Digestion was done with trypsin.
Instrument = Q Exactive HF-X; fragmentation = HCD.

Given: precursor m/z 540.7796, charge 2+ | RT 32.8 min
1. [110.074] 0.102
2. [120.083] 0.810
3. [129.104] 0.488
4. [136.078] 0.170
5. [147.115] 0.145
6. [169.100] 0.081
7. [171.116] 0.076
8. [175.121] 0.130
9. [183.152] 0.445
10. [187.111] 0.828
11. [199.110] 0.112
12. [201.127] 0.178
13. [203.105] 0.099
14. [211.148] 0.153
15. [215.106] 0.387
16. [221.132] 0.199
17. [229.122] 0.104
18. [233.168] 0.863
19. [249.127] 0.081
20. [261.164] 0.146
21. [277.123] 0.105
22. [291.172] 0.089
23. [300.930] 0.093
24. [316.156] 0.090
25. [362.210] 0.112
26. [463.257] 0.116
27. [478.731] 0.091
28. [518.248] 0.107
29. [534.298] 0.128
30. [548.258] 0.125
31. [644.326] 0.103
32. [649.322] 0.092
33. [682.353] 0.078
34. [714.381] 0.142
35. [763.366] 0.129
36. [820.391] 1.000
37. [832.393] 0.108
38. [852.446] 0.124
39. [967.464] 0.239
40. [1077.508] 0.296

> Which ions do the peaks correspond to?
147.115 y1+; 291.172 y3+; 362.210 y4+; 463.257 y5+; 534.298 y6+; 649.322 y7+; 763.366 y8+; 820.391 y9+; 967.464 y10+; 261.164 b2+; 129.104 y1-H2O+; 316.156 y7-H2O++; 233.168 a2+; 120.083 immonium F

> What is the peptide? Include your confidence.
LFGNDATAGSK (near certain)

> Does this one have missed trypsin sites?
No.

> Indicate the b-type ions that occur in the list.
b2.